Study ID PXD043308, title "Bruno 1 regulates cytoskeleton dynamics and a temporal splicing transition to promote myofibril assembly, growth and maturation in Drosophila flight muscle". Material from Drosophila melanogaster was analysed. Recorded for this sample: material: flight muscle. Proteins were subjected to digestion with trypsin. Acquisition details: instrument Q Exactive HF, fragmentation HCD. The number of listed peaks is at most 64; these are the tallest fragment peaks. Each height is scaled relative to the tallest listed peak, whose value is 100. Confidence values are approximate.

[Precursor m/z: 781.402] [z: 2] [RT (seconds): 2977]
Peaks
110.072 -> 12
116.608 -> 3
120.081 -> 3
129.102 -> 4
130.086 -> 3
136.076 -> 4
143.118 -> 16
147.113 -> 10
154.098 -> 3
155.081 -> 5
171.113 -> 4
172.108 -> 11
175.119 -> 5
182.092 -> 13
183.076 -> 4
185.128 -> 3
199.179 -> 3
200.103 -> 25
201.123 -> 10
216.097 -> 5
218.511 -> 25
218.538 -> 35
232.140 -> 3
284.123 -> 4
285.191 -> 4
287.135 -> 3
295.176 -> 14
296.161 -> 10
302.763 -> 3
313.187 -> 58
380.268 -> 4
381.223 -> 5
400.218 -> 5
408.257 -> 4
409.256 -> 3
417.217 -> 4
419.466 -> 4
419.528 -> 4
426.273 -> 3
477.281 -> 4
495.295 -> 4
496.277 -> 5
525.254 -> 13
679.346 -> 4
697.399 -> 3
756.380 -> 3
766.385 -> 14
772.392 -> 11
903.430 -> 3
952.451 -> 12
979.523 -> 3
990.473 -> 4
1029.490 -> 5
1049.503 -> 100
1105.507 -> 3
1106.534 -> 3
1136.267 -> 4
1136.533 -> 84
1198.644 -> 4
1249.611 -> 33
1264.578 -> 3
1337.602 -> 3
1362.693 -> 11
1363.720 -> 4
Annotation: 175.119: y1 +R, 232.140: y2 +G, 417.217: y4 +AN, 679.346: y6 +YV, 766.385: y7 +S, 952.451: y9 +GE, 1049.503: y10 +P, 525.254: y10 2+, 1136.533: y11 +S, 1249.611: y12 +I, 1362.693: y13 +L, 200.103: b2 +QA, 313.187: b3 +L, 426.273: b4 +I, 182.092: b2-H2O, 183.076: b2-NH3, 295.176: b3-H2O, 296.161: b3-NH3, 408.257: b4-H2O, 495.295: b5-H2O, 496.277: b5-NH3, 1029.490: b10-NH3, 172.108: a2, 285.191: a3, 772.392: prec-H2O 2+, 143.118: internal VA-CO, 155.081: internal PG, 171.113: internal VA, 185.128: internal AL, 201.123: internal IS, 284.123: internal PGE, 136.076: Imm-Y
Best match: QALISPGESYVANGR (99%)
Modified residues: none
Elemental formula: C67H108N20O23
Calculated mass: 1560.7896 Da
Share of listed intensity explained: 74%
Source protein: IP10807p (Dmel\CG15414, Q9VQR5)
Location: 163-177
Precursor neutral mass: 1560.789 Da
Residues whose order the peaks leave open: Q1-A2, G7-E8, Y10-V11, A12-N13